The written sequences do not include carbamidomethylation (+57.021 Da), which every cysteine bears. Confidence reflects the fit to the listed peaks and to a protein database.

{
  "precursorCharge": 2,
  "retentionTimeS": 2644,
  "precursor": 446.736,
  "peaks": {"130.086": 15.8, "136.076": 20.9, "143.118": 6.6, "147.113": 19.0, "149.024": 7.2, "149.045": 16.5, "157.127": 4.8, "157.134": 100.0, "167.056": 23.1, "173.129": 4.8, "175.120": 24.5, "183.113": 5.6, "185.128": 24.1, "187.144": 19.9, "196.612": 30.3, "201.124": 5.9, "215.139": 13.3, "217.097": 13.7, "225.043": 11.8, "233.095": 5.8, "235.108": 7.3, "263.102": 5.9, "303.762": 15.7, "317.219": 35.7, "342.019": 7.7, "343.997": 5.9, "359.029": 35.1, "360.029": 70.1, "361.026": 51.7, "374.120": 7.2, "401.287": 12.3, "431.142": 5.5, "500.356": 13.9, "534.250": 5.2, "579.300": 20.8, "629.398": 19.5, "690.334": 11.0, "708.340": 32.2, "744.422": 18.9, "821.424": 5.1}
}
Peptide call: ALEMMGLK 0.99
Modifications: none; Theoretical neutral mass: 891.4558 Da; Explained intensity: 35%; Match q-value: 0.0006; Source protein: Microtubule-associated protein (MAP4, A0A3Q2LJQ0); Species: Equus caballus; Neutral mass: 891.457 Da
Labelled peaks:
* 130.09 = y_1-NH3
* 147.11 = y_1
* 157.13 = a_2
* 185.13 = b_2
* 317.22 = y_3
* 579.30 = y_5
* 690.33 = y_6-H2O
* 708.34 = y_6
* 821.42 = y_7

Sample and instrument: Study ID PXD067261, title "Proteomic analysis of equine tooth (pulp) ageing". Species: Equus caballus. The sample: material: dental pulp of cheek tooth; extract: guanidine hydrochloride extract. Proteolysis was carried out with trypsin. Instrument of acquisition: Q Exactive HF.